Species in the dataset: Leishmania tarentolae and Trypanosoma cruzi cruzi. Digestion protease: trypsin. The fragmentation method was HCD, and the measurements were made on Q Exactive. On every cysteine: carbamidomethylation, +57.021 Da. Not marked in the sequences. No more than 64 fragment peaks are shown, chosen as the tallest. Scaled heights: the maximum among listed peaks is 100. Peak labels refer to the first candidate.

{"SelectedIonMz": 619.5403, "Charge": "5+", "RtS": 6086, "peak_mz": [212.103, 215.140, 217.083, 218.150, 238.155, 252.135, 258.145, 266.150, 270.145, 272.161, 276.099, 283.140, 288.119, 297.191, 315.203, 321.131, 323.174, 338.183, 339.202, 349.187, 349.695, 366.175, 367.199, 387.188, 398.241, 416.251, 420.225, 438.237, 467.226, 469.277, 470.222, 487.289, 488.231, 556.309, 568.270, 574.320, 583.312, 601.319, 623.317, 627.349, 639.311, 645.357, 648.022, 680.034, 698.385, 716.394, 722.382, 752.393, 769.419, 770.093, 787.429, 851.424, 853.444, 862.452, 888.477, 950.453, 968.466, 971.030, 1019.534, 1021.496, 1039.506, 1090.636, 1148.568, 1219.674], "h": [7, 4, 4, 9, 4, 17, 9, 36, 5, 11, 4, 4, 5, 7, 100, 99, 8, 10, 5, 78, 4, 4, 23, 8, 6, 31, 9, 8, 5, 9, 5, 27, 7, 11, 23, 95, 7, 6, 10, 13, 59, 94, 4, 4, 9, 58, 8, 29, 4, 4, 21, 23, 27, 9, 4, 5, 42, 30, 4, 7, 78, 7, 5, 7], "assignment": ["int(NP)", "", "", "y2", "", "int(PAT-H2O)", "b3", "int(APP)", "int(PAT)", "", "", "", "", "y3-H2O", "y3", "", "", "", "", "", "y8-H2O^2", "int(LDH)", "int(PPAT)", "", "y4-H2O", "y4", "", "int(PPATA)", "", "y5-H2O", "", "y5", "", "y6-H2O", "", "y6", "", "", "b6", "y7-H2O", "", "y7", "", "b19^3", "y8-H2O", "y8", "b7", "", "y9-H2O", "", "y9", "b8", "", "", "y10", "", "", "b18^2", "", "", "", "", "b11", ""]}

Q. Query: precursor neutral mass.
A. Subtract 1.00728 from the m/z and multiply the result by 5: 3092.665 Da.

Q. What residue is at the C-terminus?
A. The residue is lysine (K).

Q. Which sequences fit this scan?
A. SGLLDHVEPAEKIRNPLAPPATAAASATPAK (prob. 99%)
Probably co-isolated: SLADTLATEYR, 2+, precursor 620.31. Ions: b3 272.16, y2 338.18, b4 387.19, y3 467.23, b5 488.23, y4 568.27, b6 601.32, y5 639.31, y6 752.39, y7 853.44, y8 968.47, y9 1039.51